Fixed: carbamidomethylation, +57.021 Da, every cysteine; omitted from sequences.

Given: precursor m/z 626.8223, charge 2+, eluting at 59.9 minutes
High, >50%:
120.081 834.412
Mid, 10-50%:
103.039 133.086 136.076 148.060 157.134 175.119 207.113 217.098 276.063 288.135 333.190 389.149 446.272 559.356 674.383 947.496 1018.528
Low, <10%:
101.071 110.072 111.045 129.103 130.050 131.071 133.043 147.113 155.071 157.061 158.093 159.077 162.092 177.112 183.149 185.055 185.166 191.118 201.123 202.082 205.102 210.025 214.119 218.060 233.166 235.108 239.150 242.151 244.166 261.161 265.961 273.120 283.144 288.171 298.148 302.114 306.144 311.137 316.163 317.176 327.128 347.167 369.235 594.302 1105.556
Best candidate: FSALCDLLGTR
How sure: firm
Elemental formula: C54H89N15O17S | Calculated mass: 1251.6282 Da | Share of listed intensity explained: 65% | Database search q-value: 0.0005 | Source protein: Protein transport protein Sec31A (Sec31a, Q3UPL0) | Protein's organism: Mus musculus | Measured neutral mass: 1251.630 Da
Marked peaks: [(120.081, "F immonium"), (133.043, "C(cam) immonium"), (158.093, "y1-NH3"), (159.077, "SA internal"), (175.119, "y1"), (207.113, "a2"), (217.098, "b2-H2O"), (235.108, "b2"), (276.063, "CD internal"), (288.135, "b3-H2O"), (306.144, "b3"), (316.163, "y3-NH3"), (333.190, "y3"), (389.149, "LCD internal"), (446.272, "y4"), (559.356, "y5"), (674.383, "y6"), (834.412, "y7"), (947.496, "y8"), (1018.528, "y9"), (1105.556, "y10")]

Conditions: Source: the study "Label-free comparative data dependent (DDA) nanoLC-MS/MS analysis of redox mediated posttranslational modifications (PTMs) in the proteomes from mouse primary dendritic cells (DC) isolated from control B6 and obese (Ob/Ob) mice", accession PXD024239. The sample under study is from Mus musculus. Proteolytic enzyme: trypsin. Run on Q Exactive HF.